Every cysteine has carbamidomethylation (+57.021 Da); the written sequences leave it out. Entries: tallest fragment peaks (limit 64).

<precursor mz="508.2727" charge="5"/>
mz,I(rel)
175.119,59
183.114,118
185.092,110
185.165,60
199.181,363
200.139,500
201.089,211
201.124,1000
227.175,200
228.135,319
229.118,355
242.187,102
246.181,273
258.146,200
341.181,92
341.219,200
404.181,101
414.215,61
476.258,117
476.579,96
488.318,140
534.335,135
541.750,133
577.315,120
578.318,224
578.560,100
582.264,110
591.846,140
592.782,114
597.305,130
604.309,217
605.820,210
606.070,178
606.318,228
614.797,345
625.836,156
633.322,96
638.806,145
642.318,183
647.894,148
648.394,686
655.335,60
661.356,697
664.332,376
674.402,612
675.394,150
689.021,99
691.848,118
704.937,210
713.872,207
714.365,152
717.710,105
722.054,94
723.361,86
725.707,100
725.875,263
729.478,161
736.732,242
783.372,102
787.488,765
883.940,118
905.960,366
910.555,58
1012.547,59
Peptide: VETGVLKPGMVVVFAPANITTEVK plus a calcium ion in place of two protons (+37.947 Da), site not determined
Reliability: tentative, 40%
Measured neutral mass: 2536.327 Da
Interpreted peaks:
| m/z | ion |
|---|---|
| 201.124 | a2 |
| 229.118 | b2 |
| 246.181 | y2 |
| 258.146 | int TGV |
| 414.215 | int KPGM |
| 614.797 | y11++ |
| 655.335 | y12-H2O++ |
| 664.332 | y12++ |
| 713.872 | y13++ |
| 736.732 | y21+++ |
| 905.960 | y17++ |
| 1012.547 | b10 |

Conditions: Species of origin: Psylliodes chrysocephalus. Sample details: material: whole body, adult females (pool of 4). The digestion used trypsin. Data were collected with HCD fragmentation on Q Exactive.